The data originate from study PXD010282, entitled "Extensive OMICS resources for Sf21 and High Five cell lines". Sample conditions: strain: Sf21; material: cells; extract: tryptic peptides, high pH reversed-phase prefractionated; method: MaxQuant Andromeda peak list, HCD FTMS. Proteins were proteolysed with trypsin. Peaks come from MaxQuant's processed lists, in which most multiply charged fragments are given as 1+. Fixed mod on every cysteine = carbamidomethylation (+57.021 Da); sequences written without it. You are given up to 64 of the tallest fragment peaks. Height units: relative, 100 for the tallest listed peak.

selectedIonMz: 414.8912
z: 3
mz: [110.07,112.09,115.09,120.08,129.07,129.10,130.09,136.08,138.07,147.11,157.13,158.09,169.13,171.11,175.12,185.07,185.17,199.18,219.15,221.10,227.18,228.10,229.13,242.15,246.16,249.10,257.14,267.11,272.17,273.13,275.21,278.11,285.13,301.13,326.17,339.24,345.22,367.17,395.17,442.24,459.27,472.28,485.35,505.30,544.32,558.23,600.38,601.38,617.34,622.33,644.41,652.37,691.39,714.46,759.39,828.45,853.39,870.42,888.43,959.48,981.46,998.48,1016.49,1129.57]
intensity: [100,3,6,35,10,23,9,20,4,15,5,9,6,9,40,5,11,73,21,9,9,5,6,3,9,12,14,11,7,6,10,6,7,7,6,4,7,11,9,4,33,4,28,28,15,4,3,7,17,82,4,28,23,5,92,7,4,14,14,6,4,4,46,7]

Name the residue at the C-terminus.
R = arginine.

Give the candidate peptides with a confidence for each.
1. IIGAEHYNVAR, 0.99

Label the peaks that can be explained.
175.12 is y1; 246.16 is y2; 345.22 is y3; 459.27 is y4; 622.33 is y5; 759.39 is y6; 888.43 is y7; 959.48 is y8; 1016.49 is y9; 1129.57 is y10; 227.18 is b2; 158.09 is y1-17; 229.13 is y2-17; 442.24 is y4-17; 870.42 is y7-18; 998.48 is y9-18; 199.18 is a2; 129.07 is int. GA; 171.11 is int. IG; 242.15 is int. IGA; 249.10 is int. EH-18; 267.11 is int. EH; 273.13 is int. HY-28; 278.11 is int. YN; 301.13 is int. HY; 395.17 is int. GAEH; 110.07 is imm. H; 112.09 is imm. R-17; 136.08 is imm. Y